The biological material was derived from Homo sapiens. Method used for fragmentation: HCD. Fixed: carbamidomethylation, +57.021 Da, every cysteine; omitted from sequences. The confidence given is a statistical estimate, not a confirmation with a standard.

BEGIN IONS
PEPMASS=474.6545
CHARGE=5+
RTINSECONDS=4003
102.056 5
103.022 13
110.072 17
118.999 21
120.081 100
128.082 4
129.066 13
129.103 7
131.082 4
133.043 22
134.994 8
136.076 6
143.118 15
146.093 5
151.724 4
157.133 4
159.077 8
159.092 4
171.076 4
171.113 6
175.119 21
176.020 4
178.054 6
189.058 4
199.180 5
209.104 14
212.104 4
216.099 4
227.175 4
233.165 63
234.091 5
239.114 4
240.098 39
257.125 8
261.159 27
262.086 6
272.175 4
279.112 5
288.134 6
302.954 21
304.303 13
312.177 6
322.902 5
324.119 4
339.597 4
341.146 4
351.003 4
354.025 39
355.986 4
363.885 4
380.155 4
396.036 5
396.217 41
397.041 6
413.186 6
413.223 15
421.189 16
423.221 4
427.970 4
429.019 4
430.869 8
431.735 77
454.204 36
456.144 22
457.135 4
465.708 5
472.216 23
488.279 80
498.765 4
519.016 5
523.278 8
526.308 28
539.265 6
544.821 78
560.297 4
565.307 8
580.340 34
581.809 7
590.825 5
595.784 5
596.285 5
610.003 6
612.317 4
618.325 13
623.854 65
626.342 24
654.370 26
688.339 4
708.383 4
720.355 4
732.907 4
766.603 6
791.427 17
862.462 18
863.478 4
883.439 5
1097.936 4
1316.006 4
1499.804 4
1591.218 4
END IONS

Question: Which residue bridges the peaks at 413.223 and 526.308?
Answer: The peaks are 113.085 apart, matching leucine or isoleucine (L/I) with residue mass 113.084.

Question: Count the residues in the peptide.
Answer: 20 residues long.

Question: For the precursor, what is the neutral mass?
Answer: Subtract 1.00728 from the m/z and multiply the result by 5: 2368.236 Da.

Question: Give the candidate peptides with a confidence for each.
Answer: QCGKFLCTKSALIAHQITHR, 99%

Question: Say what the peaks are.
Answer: 175.119 = y1 | 312.177 = y2 | 413.223 = y3 | 526.308 = y4 | 654.370 = y5 | 791.427 = y6 | 396.217 = y6²⁺ | 862.462 = y7 | 431.735 = y7²⁺ | 488.279 = y8²⁺ | 544.821 = y9²⁺ | 580.340 = y10²⁺ | 623.854 = y11²⁺ | 423.221 = y7-NH3²⁺ | 131.082 = internal SA-CO | 159.077 = internal SA | 199.180 = internal LI-CO | 209.104 = internal AH | 227.175 = internal LI | 233.165 = internal FL-CO | 234.091 = internal CT-CO | 239.114 = internal TH | 261.159 = internal FL | 262.086 = internal CT | 421.189 = internal FLC | 110.072 = imm H | 120.081 = imm F | 133.043 = imm C(cam)